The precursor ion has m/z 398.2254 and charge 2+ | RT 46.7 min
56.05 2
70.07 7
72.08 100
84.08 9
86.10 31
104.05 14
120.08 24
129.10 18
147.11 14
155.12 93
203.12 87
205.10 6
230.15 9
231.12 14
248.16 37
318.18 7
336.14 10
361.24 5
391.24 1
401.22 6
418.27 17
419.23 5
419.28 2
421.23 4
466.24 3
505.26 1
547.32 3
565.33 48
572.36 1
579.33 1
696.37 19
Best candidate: VMFGLTK - 99%
PTMs: none
Monoisotopic mass: 794.4360 Da
Intensity explained: 80%
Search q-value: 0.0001
From protein: Twinkle mtDNA helicase (Twnk, Q8CIW5)
Order not shown by the fragments: none
Fragment assignments: immonium V = 72.08, a2 = 203.12, y5 = 565.33, y2 = 248.16, immonium L/I = 86.10, immonium F = 120.08, y6 = 696.37, y1-H2O = 129.10, y4 = 418.27, y1 = 147.11, b2 = 231.12, immonium M = 104.05, int(MFG) = 336.14, immonium K-NH3 = 84.08, y2-H2O = 230.15, int(FGL) = 318.18, int(FG) = 205.10, y3 = 361.24, int(FGLT) = 419.23, y5-H2O = 547.32

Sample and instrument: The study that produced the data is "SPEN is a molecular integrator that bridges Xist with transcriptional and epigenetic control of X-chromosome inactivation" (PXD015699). In terms of species, the sample is from Mus musculus. The sample: material: nuclear extract; extract: GFP-trap immunoprecipitate. The protein sample was treated with trypsin for digestion. Data were collected with HCD fragmentation on Q Exactive HF-X.